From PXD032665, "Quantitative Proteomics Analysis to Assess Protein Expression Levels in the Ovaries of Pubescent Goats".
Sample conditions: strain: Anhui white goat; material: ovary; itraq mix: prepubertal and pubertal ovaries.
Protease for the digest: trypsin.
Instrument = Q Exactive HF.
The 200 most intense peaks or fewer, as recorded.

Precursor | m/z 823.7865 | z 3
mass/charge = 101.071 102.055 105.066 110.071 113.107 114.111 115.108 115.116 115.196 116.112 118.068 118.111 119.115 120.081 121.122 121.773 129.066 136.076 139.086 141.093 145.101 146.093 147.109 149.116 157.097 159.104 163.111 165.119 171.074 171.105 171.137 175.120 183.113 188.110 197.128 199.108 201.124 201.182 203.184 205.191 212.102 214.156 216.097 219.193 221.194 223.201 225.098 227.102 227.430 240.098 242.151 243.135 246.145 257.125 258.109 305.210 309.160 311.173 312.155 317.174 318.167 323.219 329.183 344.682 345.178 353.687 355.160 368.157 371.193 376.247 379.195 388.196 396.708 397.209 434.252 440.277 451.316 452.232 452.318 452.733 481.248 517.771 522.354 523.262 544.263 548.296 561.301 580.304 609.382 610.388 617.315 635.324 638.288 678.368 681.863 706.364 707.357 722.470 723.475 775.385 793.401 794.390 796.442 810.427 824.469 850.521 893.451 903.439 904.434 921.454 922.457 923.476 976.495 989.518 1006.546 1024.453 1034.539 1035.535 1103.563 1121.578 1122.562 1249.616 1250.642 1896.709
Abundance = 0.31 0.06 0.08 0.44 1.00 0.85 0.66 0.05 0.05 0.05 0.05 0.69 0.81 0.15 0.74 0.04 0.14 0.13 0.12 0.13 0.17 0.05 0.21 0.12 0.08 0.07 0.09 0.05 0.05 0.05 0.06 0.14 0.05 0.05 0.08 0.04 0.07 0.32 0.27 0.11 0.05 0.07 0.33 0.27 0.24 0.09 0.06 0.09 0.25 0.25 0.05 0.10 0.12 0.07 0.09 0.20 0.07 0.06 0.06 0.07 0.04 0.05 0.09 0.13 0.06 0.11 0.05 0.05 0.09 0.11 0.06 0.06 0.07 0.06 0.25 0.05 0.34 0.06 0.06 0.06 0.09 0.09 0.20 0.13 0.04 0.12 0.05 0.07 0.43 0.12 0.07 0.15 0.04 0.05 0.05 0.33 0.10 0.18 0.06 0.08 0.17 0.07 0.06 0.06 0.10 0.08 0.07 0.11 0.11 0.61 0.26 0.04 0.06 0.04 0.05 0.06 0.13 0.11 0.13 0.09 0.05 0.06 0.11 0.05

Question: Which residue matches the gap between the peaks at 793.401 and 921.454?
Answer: The peaks are 128.053 apart, matching glutamine (Q) with residue mass 128.059.

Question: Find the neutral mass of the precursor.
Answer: In daltons, 2468.338, from (m/z − 1.00728) × 3.

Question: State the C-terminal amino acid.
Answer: Lysine, K.

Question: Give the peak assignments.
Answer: 101.071: Imm-Q | 102.055: Imm-E | 113.107: tag reporter | 114.111: tag reporter | 115.108: tag reporter | 115.116: tag reporter | 116.112: tag reporter | 118.111: tag reporter | 119.115: tag reporter | 121.122: tag reporter | 305.210: whole tag | 311.173: int. SQI-18 | 329.183: int. SQI | 371.193: int. QLE | 434.252: b1 | 451.316: y1 | 452.318: y1 13C | 522.354: y2 | 548.296: b2 | 609.382: y3 | 610.388: y3 13C | 617.315: b3-18 | 635.324: b3 | 678.368: a4 | 706.364: b4 | 722.470: y4 | 723.475: y4 13C | 775.385: b5-18 | 793.401: b5 | 850.521: y5 | 903.439: b6-18 | 921.454: b6 | 922.457: b6 13C | 1006.546: a7 | 1034.539: b7 | 1035.535: b7 13C | 1103.563: b8-18 | 1121.578: b8 | 1249.616: b9

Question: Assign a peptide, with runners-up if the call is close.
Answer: [iTRAQ8plex]-ENSASQISQLEQQLSAK[iTRAQ8plex], probability 0.99

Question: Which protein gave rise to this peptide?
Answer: Homeobox protein cut-like (CUX1, A0A452DZ00), residues 278 to 294; the same sequence is also encoded elsewhere (other genes: 5).

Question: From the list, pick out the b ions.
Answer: b1, b2, b3, b4, b5, b6, b7, b8 and b9.

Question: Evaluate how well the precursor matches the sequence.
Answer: Computed m/z 823.7850, giving +1.8 ppm error.